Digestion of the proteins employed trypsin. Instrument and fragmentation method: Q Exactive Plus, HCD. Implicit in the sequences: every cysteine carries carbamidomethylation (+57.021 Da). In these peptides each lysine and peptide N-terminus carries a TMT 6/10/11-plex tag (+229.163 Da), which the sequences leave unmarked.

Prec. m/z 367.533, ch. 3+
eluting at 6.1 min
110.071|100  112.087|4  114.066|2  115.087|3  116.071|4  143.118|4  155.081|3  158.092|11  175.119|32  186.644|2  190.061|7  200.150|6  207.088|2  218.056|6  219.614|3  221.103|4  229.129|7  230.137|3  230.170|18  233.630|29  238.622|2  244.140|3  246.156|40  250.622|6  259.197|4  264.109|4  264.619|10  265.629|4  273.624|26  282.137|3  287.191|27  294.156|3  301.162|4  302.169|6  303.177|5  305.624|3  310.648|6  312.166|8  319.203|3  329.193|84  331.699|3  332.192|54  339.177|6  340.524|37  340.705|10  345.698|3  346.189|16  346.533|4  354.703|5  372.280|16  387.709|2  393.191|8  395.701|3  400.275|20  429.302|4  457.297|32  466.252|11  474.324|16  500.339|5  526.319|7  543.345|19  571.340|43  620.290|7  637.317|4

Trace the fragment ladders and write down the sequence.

From precursor m/z 367.533 and charge 3+, the neutral mass comes to 1099.577 Da.

The y series goes from the C-terminus, and its starting value is water plus a proton (19.018):
y1 175.119: +156.101 = R
y2 246.156: +71.037 = A
y3 393.191: +147.035 = M(+15.99)
Final y -> MH+: 707.39 = a gap of unknown composition

The b series goes from the N-terminus, and its starting value is a proton (1.007):
b1 287.191: +286.184 = G with the terminal +229.16
b2 400.275: +113.084 = L/I
b3 457.297: +57.022 = G
b4 571.340: +114.043 = N

Between the cleavages of b 571.340 and y 393.191, by the precursor mass: 137.06 = H

The sequence assigned to this spectrum is GLGNHM(ox)AR, and its computed mass is 1099.576 Da. Caveat: nothing in these steps tells L from I.

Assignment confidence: almost certain, 99%
Explained peaks: 175.12 y(1), 246.16 y(2), 393.19 y(3), 265.63 y(4) 2+, 287.19 b(1), 400.28 b(2), 457.30 b(3), 571.34 b(4), 354.70 b(5) 2+, 158.09 y(1)-NH3, 229.13 y(2)-NH3, 329.19 y(3)-CH4SO, 466.25 y(4)-CH4SO, 233.63 y(4)-CH4SO 2+, 637.32 y(6)-CH4SO, 345.70 b(5)-H2O 2+, 346.19 b(5)-NH3 2+, 259.20 a(1), 372.28 a(2), 429.30 a(3), 543.35 a(4), 110.07 H immonium, 112.09 R-NH3 immonium, 230.17 tag ion